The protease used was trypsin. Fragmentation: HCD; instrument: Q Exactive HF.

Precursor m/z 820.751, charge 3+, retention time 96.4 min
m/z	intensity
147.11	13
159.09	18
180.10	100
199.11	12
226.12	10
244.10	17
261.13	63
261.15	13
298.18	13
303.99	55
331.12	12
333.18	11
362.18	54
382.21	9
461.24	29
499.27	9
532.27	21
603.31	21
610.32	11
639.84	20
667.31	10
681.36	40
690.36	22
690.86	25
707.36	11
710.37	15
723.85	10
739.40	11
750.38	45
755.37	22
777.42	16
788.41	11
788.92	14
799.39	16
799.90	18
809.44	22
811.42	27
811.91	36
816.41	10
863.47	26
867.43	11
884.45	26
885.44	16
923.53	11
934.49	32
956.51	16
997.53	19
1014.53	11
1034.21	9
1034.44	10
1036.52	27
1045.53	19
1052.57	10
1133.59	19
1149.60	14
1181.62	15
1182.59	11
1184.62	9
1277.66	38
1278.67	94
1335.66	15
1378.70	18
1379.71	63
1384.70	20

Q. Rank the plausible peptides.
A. QQGIQESLIQSDAQALFAAGEQK (very strong)

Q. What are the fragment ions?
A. y1 at 147.11; QSD internal at 331.12; y4 at 461.24; y5 at 532.27; y6 at 603.31; b6-NH3 at 667.31; y14-NH3^2+ at 723.85; y7 at 750.38; y8 at 863.47; b8-NH3 at 867.43; b8 at 884.45; y9 at 934.49; b9 at 997.53; y10-NH3 at 1045.53; y11 at 1133.59; y13 at 1335.66
Likely also present: LM[Oxidation]TPEEIVTYIADK (2+, m/z 819.92): b2 at 261.13; y3 at 333.18; b3 at 362.18; y6 at 710.37; y11 at 1277.66